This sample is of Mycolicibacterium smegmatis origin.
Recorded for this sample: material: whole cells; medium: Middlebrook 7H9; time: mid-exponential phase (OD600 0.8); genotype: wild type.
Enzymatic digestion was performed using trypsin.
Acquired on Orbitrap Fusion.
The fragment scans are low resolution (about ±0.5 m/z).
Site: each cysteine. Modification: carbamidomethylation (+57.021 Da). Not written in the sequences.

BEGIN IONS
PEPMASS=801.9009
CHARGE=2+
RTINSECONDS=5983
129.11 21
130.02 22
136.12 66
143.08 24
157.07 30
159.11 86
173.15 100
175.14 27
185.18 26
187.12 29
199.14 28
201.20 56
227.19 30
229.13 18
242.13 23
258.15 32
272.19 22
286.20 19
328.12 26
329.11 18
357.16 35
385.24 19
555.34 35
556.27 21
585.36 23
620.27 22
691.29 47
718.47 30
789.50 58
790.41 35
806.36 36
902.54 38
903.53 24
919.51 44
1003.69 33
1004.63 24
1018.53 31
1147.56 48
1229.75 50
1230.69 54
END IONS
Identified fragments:
- 143.08: a2+
- 157.07: y1-H2O+
- 159.11: Imm-W
- 175.14: y1+
- 357.16: b3+
- 585.36: b5+
- 620.27: y6+
- 691.29: y7+
- 806.36: y8+
- 919.51: y9+
- 1018.53: y10+
- 1147.56: y11+
Top hit: GIWVEVLDAGAGEMR
Reliability: almost certain
PTMs: none
Mass error: +0.0 ppm
Matched intensity: 32%
Cleavages seen: 8 of 14
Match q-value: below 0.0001
Measured neutral mass: 1601.787 Da
Order taken from the database: G1-W3, G10-M14